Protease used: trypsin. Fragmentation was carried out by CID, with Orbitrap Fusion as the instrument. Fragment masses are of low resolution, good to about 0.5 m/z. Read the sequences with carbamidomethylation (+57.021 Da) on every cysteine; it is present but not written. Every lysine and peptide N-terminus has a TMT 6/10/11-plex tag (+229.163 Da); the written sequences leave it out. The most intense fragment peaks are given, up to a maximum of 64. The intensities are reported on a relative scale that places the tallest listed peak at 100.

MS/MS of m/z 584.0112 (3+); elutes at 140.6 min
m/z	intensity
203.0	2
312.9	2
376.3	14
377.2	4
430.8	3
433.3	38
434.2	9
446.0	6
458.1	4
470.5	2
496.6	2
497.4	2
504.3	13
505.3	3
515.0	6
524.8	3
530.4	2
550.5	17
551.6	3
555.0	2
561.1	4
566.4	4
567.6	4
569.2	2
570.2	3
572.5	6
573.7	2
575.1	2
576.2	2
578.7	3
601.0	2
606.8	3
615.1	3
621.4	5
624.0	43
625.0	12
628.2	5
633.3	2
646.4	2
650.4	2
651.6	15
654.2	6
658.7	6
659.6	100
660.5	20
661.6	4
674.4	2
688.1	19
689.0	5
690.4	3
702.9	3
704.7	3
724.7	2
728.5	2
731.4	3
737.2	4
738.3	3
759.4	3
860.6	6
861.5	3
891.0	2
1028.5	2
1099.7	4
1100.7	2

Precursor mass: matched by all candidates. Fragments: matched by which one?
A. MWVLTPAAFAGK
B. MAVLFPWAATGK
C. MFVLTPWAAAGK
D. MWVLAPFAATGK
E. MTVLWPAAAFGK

Answer: A
b and y ions matched to peaks: 12 for A, 3 for B, 7 for C, 5 for D and 10 for E.

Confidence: 0.99
Annotated peaks:
* 376.3 = y1
* 433.3 = y2
* 504.3 = y3
* 651.6 = y4
* 446.0 = y7^2
* 646.4 = b3
* 759.4 = b4
* 860.6 = b5
* 515.0 = b7^2
* 1099.7 = b8
* 550.5 = b8^2
* 624.0 = b9^2
* 659.6 = b10^2
* 688.1 = b11^2
* 377.2 = y1 M+1
* 434.2 = y2 M+1
* 505.3 = y3 M+1
* 861.5 = b5 M+1
* 1100.7 = b8 M+1